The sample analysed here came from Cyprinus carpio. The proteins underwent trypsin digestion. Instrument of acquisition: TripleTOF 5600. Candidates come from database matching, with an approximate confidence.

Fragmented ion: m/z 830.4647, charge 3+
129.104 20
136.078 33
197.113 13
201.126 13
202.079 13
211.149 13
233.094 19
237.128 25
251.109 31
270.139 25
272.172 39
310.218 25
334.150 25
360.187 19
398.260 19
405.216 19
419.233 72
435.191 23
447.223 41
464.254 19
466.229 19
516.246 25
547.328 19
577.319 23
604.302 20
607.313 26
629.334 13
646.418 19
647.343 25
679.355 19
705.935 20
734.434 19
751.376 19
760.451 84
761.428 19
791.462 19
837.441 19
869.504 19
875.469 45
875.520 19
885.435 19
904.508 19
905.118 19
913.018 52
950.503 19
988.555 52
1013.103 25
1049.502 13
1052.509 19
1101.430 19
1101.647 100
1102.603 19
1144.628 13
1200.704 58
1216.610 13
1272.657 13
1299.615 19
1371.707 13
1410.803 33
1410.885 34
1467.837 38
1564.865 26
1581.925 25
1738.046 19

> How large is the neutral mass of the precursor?
First m/z − 1.00728, then × 3: 2488.372 Da.

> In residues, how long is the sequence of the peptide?
23 residues in total.

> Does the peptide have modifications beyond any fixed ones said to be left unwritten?
No reportable modification.

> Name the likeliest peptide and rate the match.
LTYSTVSGVNGPLVILDNVKFPR - 0.99

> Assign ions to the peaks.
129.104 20 n/a
136.078 33 imm. Y
197.113 13 n/a
201.126 13 n/a
202.079 13 n/a
211.149 13 n/a
233.094 19 n/a
237.128 25 n/a
251.109 31 n/a
270.139 25 n/a
272.172 39 y(2)
310.218 25 n/a
334.150 25 n/a
360.187 19 b(3)-H2O
398.260 19 n/a
405.216 19 n/a
419.233 72 y(3)
435.191 23 n/a
447.223 41 b(4)-H2O
464.254 19 n/a
466.229 19 n/a
516.246 25 n/a
547.328 19 y(4)
577.319 23 n/a
604.302 20 n/a
607.313 26 n/a
629.334 13 n/a
646.418 19 n/a
647.343 25 b(6)-H2O
679.355 19 n/a
705.935 20 y(12)²⁺
734.434 19 y(13)²⁺
751.376 19 n/a
760.451 84 y(6)
761.428 19 n/a
791.462 19 y(14)²⁺
837.441 19 n/a
869.504 19 y(16)²⁺
875.469 45 y(7)
875.520 19 n/a
885.435 19 n/a
904.508 19 y(17)-NH3²⁺
905.118 19 n/a
913.018 52 y(17)²⁺
950.503 19 n/a
988.555 52 y(8)
1013.103 25 n/a
1049.502 13 n/a
1052.509 19 n/a
1101.430 19 n/a
1101.647 100 y(9)
1102.603 19 n/a
1144.628 13 n/a
1200.704 58 y(10)
1216.610 13 n/a
1272.657 13 b(13)-NH3
1299.615 19 n/a
1371.707 13 b(14)-NH3
1410.803 33 n/a
1410.885 34 n/a
1467.837 38 n/a
1564.865 26 y(14)-NH3
1581.925 25 y(14)
1738.046 19 n/a

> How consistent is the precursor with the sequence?
The expected m/z is 830.4636, making the error +1.3 ppm.

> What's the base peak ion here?
m/z 1101.647 represents y(9), namely the last 9 residues (ILDNVKFPR), charge 1+.

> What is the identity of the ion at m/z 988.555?
m/z 988.555 is y(8): the last 8 residues (LDNVKFPR), charge 1+.